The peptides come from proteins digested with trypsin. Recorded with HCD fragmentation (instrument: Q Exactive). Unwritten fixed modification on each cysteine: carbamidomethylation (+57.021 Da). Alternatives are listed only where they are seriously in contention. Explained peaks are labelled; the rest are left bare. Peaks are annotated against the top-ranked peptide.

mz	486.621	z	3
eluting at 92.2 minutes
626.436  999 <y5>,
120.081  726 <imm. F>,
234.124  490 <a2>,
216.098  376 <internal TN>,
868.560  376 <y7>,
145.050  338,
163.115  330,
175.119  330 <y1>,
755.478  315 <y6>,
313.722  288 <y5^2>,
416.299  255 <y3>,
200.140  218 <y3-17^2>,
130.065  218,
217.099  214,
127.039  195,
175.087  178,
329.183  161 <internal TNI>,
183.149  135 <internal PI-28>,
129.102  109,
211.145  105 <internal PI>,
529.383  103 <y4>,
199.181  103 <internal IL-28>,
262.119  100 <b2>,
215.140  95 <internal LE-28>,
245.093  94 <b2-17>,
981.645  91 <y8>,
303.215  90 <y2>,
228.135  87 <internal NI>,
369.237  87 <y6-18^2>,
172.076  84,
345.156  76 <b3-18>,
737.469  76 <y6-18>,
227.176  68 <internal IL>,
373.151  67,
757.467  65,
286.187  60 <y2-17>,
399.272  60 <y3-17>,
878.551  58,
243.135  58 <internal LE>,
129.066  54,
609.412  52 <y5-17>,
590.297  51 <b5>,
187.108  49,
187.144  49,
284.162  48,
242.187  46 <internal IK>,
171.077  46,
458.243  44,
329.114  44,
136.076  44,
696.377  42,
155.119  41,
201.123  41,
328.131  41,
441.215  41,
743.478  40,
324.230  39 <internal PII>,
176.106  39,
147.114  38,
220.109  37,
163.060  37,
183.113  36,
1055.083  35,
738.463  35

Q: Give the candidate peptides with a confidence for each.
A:
  NFTNILEPIIKR 99%